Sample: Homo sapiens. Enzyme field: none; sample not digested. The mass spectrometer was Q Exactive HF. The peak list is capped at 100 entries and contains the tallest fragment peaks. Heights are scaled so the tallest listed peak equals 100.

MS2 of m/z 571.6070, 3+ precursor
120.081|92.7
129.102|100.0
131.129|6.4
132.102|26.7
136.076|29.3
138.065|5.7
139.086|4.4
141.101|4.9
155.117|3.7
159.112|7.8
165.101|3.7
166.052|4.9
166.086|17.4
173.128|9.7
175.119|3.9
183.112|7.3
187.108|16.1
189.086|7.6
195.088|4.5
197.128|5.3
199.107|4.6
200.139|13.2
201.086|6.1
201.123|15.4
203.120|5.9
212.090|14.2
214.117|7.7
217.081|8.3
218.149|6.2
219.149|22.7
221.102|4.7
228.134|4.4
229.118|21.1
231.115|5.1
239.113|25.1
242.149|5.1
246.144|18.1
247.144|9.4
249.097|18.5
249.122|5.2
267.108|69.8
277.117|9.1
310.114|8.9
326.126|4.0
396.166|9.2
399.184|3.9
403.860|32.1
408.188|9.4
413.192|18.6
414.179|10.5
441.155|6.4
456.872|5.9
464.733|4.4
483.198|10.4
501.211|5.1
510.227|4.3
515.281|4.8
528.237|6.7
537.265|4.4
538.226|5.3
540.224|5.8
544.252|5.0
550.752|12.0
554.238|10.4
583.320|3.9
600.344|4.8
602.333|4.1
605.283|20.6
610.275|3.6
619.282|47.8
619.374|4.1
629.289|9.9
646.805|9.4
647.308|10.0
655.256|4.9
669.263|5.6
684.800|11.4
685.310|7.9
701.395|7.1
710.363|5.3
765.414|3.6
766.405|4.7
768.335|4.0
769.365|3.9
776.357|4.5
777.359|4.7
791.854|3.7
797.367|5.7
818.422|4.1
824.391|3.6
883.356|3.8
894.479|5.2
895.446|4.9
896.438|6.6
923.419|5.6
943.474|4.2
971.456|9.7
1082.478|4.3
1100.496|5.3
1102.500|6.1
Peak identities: F immonium (120.081), y1 (132.102), y2-18 (228.134), y2-17 (229.118), a2 (239.113), y2 (246.144), b2-18 (249.097), b2 (267.108), int(DGH) (310.114), int(GHM) (326.126), b3-18 (396.166), b7-18^2+ (399.184), b7^2+ (408.188), b3 (414.179), int(DGHM) (441.155), b8^2+ (464.733), b4-18 (483.198), b4 (501.211), b10^2+ (550.752), b5-18 (554.238), b11-18^2+ (610.275), b11^2+ (619.282), b12^2+ (684.800), y7-17 (768.335), b7-18 (797.367), b10-18 (1082.478), b10 (1100.496)
Candidates:
1) HEFSAKDIDGHMVNL	99%
Intensity explained: 41% | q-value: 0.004 | Source protein: Phospholipid hydroperoxide glutathione peroxidase GPX4 (GPX4, P36969) | Organism: Homo sapiens | Residues whose order the peaks leave open: H1-E2, A5-D7, D9-G10